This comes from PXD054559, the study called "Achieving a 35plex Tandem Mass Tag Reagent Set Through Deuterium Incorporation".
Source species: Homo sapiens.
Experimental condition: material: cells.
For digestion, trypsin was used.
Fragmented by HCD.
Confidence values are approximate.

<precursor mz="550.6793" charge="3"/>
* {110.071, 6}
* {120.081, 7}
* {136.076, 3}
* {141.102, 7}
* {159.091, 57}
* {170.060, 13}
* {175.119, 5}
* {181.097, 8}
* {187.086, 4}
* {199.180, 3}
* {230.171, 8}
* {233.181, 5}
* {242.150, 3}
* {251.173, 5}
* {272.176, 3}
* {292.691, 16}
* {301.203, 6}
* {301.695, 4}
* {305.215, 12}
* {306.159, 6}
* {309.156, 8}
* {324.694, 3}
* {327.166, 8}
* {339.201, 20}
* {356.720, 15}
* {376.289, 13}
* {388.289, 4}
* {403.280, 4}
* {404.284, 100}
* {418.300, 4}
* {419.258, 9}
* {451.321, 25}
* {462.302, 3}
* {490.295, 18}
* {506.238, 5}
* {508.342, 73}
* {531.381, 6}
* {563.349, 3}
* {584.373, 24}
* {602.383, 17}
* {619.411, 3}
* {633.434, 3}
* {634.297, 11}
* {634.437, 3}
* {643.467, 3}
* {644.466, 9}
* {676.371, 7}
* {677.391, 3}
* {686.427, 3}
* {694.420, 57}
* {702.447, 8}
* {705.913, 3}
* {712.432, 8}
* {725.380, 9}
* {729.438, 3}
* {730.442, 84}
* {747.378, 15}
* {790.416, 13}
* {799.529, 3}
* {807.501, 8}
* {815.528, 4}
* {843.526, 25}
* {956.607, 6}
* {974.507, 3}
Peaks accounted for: 451.321 y1+, 508.342 y2+, 694.420 y3+, 807.501 y4+, 404.284 b1+, 602.383 b3+, 730.442 b4+, 843.526 b5+, 956.607 b6+, 677.391 y3-NH3+, 339.201 y3-NH3++, 584.373 b3-H2O+, 712.432 b4-H2O+, 376.289 a1+, 702.447 a4+, 815.528 a5+, 242.150 internal QI, 309.156 internal PTQ-H2O, 327.166 internal PTQ, 159.091 Imm-W, 305.215 intact tag
Candidates:
#1 (tmtpro)-VPTQIIWGK(tmtpro) (confidence 99%)
Formula: C66[13C]14H130N14[15N]4O18; Precursor error: -0.1 ppm; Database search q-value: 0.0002; Species: Homo sapiens; Stretches of unproven order: P2-T3